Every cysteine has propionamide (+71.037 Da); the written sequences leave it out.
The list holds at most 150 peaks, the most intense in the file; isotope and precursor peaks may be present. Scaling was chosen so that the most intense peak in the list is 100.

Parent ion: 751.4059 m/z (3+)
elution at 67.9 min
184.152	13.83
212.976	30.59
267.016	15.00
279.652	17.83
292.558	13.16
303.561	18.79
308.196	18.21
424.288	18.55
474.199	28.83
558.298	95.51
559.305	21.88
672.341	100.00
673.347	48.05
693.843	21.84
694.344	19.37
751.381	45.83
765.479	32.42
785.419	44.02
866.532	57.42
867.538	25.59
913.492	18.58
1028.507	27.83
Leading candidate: KPVVLEVTPGGFDQINPATNR
Posterior probability: 90%
Formula: C100H162N28O31; Error: -0.1 ppm; Share of listed intensity explained: 81%; Protein match: DnaJ heat shock protein family (Hsp40) member C13 (DNAJC13, A0AAA9SZH0); Residues: 185-205
Fragment assignments: 279.652 [y5++], 308.196 [b3-NH3], 424.288 [b4], 474.199 [int. PGGFD], 558.298 [y5], 559.305 [y5 isotope], 672.341 [y6], 673.347 [y6 isotope], 693.843 [y13++], 694.344 [y13++ isotope], 765.479 [b7], 785.419 [y7], 866.532 [b8], 867.538 [b8 isotope], 913.492 [y8], 1028.507 [y9]

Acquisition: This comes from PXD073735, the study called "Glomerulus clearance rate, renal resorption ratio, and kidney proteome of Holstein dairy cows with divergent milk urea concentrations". In terms of species, the sample is from Bos taurus. Conditions of this sample: strain: German Holstein; material: kidney cortex and medulla; medium: total mixed ration, 15% crude protein. Proteins were proteolysed with trypsin. Run on Q Exactive HF.